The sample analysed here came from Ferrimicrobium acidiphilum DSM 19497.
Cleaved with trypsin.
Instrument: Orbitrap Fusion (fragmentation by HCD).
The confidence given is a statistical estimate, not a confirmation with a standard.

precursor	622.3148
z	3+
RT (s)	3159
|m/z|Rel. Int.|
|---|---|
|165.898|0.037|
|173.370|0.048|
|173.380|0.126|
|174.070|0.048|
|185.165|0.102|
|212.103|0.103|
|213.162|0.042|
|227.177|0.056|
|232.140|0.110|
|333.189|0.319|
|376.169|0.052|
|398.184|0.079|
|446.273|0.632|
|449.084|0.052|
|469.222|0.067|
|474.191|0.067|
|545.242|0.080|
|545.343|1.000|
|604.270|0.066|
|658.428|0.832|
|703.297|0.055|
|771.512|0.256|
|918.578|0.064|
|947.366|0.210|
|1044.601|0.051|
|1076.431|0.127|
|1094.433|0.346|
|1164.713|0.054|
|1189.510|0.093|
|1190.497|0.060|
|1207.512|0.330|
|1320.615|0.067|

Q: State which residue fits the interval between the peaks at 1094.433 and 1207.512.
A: They sit 113.079 apart, and that matches leucine or isoleucine (L/I) (residue mass 113.084).

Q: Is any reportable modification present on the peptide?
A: No, nothing to report.

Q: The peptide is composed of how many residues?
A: Number of residues: 18.

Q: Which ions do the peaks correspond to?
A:
y5 545.343
y6 658.428
y4 446.273
b11 1094.433
b12 1207.512
y3 333.189
y7 771.512
b10 947.366
b11-H2O 1076.431
y2 232.140
b3 212.103
internal IV-CO 185.165
b12-H2O 1189.510
b5 474.191
b13 1320.615
y8 918.578
internal LI 227.177
b8 703.297
internal IV 213.162

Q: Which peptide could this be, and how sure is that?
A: GGPMMASADEFLIVLTGR
Chance of being right: 0.99
Other candidates: nothing close

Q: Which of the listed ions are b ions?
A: b3, b5, b8, b10, b11, b12 and b13.

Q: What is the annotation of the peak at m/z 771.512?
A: The signal at m/z 771.512 is annotated y7: the last 7 residues (LIVLTGR), charge 1+.

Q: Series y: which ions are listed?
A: y2, y3, y4, y5, y6, y7 and y8.

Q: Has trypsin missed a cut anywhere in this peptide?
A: No.